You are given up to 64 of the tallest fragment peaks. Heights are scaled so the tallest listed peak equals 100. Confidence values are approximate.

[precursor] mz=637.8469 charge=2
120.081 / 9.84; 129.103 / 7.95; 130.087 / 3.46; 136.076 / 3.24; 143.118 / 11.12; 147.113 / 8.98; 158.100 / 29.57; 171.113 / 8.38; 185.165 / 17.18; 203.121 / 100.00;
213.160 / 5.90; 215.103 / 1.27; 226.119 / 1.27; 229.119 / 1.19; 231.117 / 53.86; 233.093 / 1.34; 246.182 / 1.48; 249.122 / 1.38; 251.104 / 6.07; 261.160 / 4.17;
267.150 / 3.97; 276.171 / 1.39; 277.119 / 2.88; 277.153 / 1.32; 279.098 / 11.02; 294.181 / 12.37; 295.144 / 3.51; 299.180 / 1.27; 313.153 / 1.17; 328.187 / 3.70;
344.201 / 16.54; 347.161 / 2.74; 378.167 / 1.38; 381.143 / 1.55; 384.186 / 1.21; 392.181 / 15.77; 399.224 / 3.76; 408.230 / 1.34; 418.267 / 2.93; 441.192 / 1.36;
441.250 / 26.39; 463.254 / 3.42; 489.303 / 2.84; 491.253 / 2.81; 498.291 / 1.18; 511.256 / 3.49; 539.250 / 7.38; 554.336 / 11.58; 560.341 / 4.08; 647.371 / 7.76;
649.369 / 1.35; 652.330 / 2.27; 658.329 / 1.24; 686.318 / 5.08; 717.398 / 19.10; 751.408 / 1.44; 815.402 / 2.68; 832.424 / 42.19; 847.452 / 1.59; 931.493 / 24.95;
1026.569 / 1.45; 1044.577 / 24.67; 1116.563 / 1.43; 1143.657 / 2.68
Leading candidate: MVLVN[Deamidated]YIFFK
ID confidence: firm
Lower-ranked matches: none close
Modifications: deamidation on N5 | Precursor mass error: +0.9 ppm | Explained intensity: 80% | Organism: Homo sapiens | Neutral mass: 1273.679 Da
Peaks accounted for:
120.081 / 9.84 <F immonium>; 129.103 / 7.95 <y1-H2O>; 130.087 / 3.46 <y1-NH3>; 136.076 / 3.24 <Y immonium>; 143.118 / 11.12 <unassigned>; 147.113 / 8.98 <y1>; 158.100 / 29.57 <unassigned>; 171.113 / 8.38 <unassigned>; 185.165 / 17.18 <internal-VL-CO>; 203.121 / 100.00 <a2>;
213.160 / 5.90 <internal-VL>; 215.103 / 1.27 <internal-VN[Deamidated]>; 226.119 / 1.27 <unassigned>; 229.119 / 1.19 <unassigned>; 231.117 / 53.86 <b2>; 233.093 / 1.34 <unassigned>; 246.182 / 1.48 <unassigned>; 249.122 / 1.38 <unassigned>; 251.104 / 6.07 <internal-N[Deamidated]Y-CO>; 261.160 / 4.17 <internal-IF>;
267.150 / 3.97 <internal-FF-CO>; 276.171 / 1.39 <y2-H2O>; 277.119 / 2.88 <unassigned>; 277.153 / 1.32 <y2-NH3>; 279.098 / 11.02 <internal-N[Deamidated]Y>; 294.181 / 12.37 <y2>; 295.144 / 3.51 <internal-FF>; 299.180 / 1.27 <unassigned>; 313.153 / 1.17 <unassigned>; 328.187 / 3.70 <internal-LVN[Deamidated]>;
344.201 / 16.54 <b3>; 347.161 / 2.74 <unassigned>; 378.167 / 1.38 <internal-VN[Deamidated]Y>; 381.143 / 1.55 <unassigned>; 384.186 / 1.21 <unassigned>; 392.181 / 15.77 <internal-N[Deamidated]YI>; 399.224 / 3.76 <unassigned>; 408.230 / 1.34 <internal-IFF>; 418.267 / 2.93 <unassigned>; 441.192 / 1.36 <unassigned>;
441.250 / 26.39 <y3>; 463.254 / 3.42 <unassigned>; 489.303 / 2.84 <unassigned>; 491.253 / 2.81 <internal-LVN[Deamidated]Y>; 498.291 / 1.18 <unassigned>; 511.256 / 3.49 <unassigned>; 539.250 / 7.38 <internal-N[Deamidated]YIF>; 554.336 / 11.58 <y4>; 560.341 / 4.08 <unassigned>; 647.371 / 7.76 <unassigned>;
649.369 / 1.35 <unassigned>; 652.330 / 2.27 <unassigned>; 658.329 / 1.24 <unassigned>; 686.318 / 5.08 <unassigned>; 717.398 / 19.10 <y5>; 751.408 / 1.44 <unassigned>; 815.402 / 2.68 <y6-NH3>; 832.424 / 42.19 <y6>; 847.452 / 1.59 <unassigned>; 931.493 / 24.95 <y7>;
1026.569 / 1.45 <unassigned>; 1044.577 / 24.67 <y8>; 1116.563 / 1.43 <unassigned>; 1143.657 / 2.68 <unassigned>

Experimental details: The biological material was derived from Homo sapiens. Fragmented using HCD.